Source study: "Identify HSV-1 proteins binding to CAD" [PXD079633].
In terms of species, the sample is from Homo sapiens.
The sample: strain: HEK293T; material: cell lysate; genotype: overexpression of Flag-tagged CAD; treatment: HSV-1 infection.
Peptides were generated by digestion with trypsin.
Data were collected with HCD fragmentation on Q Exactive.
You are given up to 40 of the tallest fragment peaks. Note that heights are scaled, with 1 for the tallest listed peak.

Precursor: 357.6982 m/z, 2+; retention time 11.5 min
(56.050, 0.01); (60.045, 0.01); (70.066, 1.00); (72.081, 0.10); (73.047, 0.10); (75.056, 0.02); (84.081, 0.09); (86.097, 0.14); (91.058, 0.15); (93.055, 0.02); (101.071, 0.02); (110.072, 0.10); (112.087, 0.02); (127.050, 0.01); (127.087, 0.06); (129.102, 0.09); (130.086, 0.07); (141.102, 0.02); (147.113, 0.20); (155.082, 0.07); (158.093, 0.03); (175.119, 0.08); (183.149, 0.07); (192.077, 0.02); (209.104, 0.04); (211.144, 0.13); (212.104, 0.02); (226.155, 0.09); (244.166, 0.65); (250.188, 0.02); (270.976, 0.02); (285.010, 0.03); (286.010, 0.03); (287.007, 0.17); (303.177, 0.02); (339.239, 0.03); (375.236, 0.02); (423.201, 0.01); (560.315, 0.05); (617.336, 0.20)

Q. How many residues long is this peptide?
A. Residue count: 7.

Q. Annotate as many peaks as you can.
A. y1 = 175.119 | y3 = 375.236 | y5 = 560.315 | y6 = 617.336 | b2 = 155.082 | b3 = 212.104 | y1-NH3 = 158.093 | b5-H2O = 423.201 | a2 = 127.087 | Imm-P = 70.066 | Imm-V = 72.081 | Imm-Q = 101.071 | Imm-R-NH3 = 112.087

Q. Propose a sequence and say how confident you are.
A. PGGQTVR
Match probability: 0.95
Not ruled out: none

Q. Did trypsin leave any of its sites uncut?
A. Zero.

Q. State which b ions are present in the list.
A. b2 and b3.